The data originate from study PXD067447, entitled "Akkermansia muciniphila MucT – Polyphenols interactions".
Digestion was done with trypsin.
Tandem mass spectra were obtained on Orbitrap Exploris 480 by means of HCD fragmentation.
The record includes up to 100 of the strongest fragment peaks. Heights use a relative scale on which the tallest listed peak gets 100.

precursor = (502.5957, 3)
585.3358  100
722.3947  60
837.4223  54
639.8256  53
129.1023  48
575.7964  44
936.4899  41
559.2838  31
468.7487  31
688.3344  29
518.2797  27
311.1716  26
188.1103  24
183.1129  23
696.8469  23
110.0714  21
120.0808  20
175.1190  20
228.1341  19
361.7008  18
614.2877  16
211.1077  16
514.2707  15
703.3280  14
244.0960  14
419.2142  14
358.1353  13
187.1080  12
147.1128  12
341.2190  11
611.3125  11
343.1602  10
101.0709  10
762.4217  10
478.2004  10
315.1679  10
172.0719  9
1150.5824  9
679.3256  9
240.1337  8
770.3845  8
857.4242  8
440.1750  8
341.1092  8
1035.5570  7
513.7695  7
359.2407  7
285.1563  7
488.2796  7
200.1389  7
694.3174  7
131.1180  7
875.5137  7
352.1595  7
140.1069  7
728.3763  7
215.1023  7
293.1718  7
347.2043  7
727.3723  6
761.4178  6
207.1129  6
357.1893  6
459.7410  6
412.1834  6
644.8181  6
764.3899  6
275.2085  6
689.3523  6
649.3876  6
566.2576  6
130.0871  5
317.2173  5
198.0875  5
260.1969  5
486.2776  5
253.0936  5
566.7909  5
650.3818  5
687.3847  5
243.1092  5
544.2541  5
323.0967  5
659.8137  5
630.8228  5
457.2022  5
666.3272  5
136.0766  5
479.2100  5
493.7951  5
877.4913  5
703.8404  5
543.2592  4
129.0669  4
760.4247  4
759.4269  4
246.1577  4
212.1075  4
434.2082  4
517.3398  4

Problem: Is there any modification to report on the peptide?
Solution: No, none to report.

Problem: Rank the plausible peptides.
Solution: LNGADVVDHPELAR
How sure: 0.99

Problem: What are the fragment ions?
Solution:
175.12 y1
246.16 y2
359.24 y3
488.28 y4
585.34 y5
293.17 y5(2+)
722.39 y6
361.70 y6(2+)
837.42 y7
419.21 y7(2+)
936.49 y8
468.75 y8(2+)
1035.56 y9
518.28 y9(2+)
1150.58 y10
575.80 y10(2+)
611.31 y11(2+)
639.83 y12(2+)
696.85 y13(2+)
228.13 b2
285.16 b3
666.33 b13(2+)
459.74 y8-18(2+)
566.79 y10-18(2+)
688.33 y13-17(2+)
211.11 b2-17
200.14 a2
101.07 GA-28 internal
129.07 GA internal
172.07 NG internal
187.11 DV-28 internal
215.10 DV internal
243.11 NGA internal
253.09 DH internal
343.16 GADV internal
352.16 VDH internal
358.14 NGAD internal
110.07 imm. H